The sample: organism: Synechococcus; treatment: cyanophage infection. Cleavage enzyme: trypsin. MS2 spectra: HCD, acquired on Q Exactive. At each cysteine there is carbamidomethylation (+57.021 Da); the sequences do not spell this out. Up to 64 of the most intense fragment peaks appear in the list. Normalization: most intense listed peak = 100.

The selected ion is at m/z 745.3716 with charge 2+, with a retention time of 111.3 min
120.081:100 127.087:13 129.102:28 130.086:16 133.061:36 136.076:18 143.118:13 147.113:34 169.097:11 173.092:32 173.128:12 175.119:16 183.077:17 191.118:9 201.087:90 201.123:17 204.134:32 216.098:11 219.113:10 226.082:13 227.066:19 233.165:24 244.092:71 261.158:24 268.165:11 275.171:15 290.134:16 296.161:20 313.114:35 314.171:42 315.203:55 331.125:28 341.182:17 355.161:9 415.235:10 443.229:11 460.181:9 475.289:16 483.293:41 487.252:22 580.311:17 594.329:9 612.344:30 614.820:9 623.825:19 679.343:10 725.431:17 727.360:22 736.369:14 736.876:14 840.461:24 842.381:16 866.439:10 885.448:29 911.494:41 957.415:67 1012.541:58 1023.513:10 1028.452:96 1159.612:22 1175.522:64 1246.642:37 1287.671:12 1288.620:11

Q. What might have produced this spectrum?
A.
1. DQSFTADLHSAAVK 0.99

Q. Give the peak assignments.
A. y1 +K at 147.113; y5 at 475.289; y6 +H at 612.344; y7 +L at 725.431; y8 +D at 840.461; y9 +A at 911.494; y10 +T at 1012.541; y11 +F at 1159.612; y11++ at 580.311; y12 +S at 1246.642; y12++ at 623.825; b2 +DQ at 244.092; b3 +S at 331.125; y1-H2O at 129.102; y1-NH3 at 130.086; y12-H2O++ at 614.820; y13-NH3++ at 679.343; b2-H2O at 226.082; b2-NH3 at 227.066; b3-H2O at 313.114; b4-H2O at 460.181; a2 at 216.098; precursor-H2O++ at 736.369; F immonium at 120.081; precursor-H2O++ isotope at 736.876

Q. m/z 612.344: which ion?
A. It is y6 at m/z 612.344: the last 6 residues (HSAAVK), charge 1+.

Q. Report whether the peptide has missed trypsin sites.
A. No, none.